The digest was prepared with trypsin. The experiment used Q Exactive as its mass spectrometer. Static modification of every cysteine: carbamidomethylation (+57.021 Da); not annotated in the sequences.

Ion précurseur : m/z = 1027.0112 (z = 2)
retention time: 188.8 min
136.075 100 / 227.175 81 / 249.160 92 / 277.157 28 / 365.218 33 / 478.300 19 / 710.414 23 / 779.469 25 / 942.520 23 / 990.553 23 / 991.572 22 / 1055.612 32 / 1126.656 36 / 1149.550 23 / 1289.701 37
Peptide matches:
1. LYEDNEYALYTVTLFAK | 99%
Formula: C97H141N19O30
Precursor error: -0.6 ppm
Matched intensity: 71%
Explained peaks: 136.075 (Imm-Y), 249.160 (a2), 277.157 (b2), 365.218 (y3), 478.300 (y4), 779.469 (y7), 942.520 (y8), 1055.612 (y9), 1126.656 (y10), 1289.701 (y11)